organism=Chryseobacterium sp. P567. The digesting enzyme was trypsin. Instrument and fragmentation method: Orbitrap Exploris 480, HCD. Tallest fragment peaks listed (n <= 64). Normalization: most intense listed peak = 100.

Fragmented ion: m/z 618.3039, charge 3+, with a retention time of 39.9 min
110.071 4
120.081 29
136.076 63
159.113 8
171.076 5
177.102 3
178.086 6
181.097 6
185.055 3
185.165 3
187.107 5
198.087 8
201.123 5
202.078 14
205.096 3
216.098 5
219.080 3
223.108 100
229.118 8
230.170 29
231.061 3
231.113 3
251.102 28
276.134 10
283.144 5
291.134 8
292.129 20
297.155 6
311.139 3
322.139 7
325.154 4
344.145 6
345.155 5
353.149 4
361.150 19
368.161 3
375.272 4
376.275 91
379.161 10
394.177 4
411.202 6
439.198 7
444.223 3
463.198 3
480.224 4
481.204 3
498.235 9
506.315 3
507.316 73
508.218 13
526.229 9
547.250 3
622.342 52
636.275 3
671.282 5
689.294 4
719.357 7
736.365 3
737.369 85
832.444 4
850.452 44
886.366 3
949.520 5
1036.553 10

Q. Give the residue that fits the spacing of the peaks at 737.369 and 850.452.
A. Here the gap is 113.083, a match for leucine or isoleucine (L/I) with its residue mass of 113.084.

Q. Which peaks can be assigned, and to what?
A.
m/z 376.275: y1
m/z 507.316: y2
m/z 622.342: y3
m/z 737.369: y4
m/z 850.452: y5
m/z 949.520: y6
m/z 1036.553: y7
m/z 251.102: b2
m/z 322.139: b3
m/z 379.161: b4
m/z 526.229: b5
m/z 689.294: b6
m/z 719.357: y4-H2O
m/z 832.444: y5-H2O
m/z 361.150: b4-H2O
m/z 508.218: b5-H2O
m/z 671.282: b6-H2O
m/z 886.366: b8-H2O
m/z 223.108: a2
m/z 498.235: a5
m/z 159.113: int SV-CO
m/z 177.102: int GF-CO
m/z 187.107: int SV
m/z 198.087: int QS-H2O
m/z 201.123: int ID-CO
m/z 205.096: int GF
m/z 216.098: int QS
m/z 229.118: int ID
m/z 231.061: int DD
m/z 276.134: int AGF
m/z 283.144: int FY-CO
m/z 292.129: int YQ
m/z 311.139: int FY
m/z 344.145: int IDD
m/z 368.161: int GFY
m/z 439.198: int FYQ
m/z 120.081: F immonium
m/z 136.076: Y immonium
m/z 230.170: tag ion

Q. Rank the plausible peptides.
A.
1. SYAGFYQSVIDDMK[TMT6plex] (0.99)

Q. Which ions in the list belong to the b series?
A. b2, b3, b4, b5 and b6.

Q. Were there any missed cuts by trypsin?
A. Count: 0.

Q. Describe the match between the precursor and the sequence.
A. m/z (calc) = 618.3045; error = -0.9 ppm.

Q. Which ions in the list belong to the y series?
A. y1, y2, y3, y4, y5, y6 and y7.